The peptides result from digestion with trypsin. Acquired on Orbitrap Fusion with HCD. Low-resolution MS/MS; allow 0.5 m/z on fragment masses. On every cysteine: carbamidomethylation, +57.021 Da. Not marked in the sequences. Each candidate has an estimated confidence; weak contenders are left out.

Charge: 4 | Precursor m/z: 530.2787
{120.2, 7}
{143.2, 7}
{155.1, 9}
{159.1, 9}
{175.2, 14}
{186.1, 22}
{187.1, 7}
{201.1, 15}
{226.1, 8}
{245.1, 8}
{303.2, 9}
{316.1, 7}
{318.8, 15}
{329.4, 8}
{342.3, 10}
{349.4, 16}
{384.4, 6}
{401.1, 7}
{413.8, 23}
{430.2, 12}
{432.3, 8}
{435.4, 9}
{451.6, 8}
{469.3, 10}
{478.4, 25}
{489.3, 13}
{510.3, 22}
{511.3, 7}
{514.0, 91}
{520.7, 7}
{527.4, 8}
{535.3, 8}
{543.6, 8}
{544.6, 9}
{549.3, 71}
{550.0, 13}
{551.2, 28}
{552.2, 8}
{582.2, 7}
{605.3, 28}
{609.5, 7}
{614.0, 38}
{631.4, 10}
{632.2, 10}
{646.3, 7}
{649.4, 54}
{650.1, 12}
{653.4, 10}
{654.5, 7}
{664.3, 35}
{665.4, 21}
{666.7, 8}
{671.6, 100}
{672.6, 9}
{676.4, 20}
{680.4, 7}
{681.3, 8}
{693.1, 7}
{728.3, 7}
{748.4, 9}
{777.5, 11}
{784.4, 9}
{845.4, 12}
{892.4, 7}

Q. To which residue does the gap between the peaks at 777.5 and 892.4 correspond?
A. A difference of 114.9 is observed; it matches aspartate (D), residue mass 115.0.

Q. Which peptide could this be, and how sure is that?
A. DGVHAALIDEAAEEAVPVRR
Estimated confidence: 0.99
Next best: none

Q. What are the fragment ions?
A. 671.6 -> y12++ | 514.0 -> y9++ | 549.3 -> y10++ | 649.4 -> y18+++ | 614.0 -> y11++ | 664.3 -> b7 | 551.2 -> b6 | 478.4 -> y8++ | 413.8 -> y7++ | 510.3 -> y4-NH3 | 349.4 -> y6++ | 175.2 -> y1 | 430.2 -> y3 | 777.5 -> b8 | 784.4 -> y14++ | 527.4 -> y4 | 552.2 -> b6 M+1 | 680.4 -> y6-NH3 | 582.2 -> b12++ | 646.3 -> b7-H2O | 892.4 -> b9

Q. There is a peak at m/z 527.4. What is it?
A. m/z 527.4 is assigned as y4, that is, the last 4 residues (PVRR), charge 1+.